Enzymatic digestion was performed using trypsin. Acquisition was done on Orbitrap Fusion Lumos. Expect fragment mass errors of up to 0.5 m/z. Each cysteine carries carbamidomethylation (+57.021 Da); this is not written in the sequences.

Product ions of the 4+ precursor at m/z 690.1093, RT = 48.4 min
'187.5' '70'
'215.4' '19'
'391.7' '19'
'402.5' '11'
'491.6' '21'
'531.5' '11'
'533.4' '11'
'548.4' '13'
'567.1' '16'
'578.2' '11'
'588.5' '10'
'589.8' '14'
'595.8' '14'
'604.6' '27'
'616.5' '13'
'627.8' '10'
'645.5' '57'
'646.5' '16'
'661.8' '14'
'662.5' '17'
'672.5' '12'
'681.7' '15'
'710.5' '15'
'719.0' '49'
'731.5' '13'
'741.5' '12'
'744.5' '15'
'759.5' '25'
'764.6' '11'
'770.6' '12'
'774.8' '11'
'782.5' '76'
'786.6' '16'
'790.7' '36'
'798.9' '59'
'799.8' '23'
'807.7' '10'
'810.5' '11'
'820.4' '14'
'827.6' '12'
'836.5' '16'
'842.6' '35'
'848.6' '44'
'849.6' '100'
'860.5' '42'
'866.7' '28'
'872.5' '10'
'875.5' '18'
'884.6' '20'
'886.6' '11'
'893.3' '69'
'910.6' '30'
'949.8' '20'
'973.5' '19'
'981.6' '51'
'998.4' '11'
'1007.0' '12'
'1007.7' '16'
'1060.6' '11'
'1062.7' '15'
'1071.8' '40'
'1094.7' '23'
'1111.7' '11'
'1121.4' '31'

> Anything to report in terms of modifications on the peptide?
No, nothing to report.

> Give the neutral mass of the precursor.
Computed: 2756.408 Da. Method: (m/z − 1.00728) × 4.

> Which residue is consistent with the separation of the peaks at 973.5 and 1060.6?
For a gap of 87.1, the match is serine (S), with residue mass 87.0.

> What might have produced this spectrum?
- TLSSKVEDLSTCNDLIAKHGTALQR, 99%

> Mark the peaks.
491.6 = y9++; 588.5 = y5 or a6; 604.6 = y11++; 616.5 = b6; 645.5 = y6; 646.5 = y6 isotope; 661.8 = b12++ or y12++; 782.5 = y7; 790.7 = y21+++; 798.9 = y14++; 842.6 = b8-H2O; 848.6 = y23+++; 849.6 = y15++; 860.5 = b8; 893.3 = y16++; 910.6 = y8; 949.8 = y17++; 973.5 = b9; 981.6 = y9; 1007.0 = y18++; 1060.6 = b10; 1071.8 = y19++; 1094.7 = y10; 1121.4 = y20++

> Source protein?
Oxysterol-binding protein (OSBP, A0A6J0TPB3), residues 211 to 235.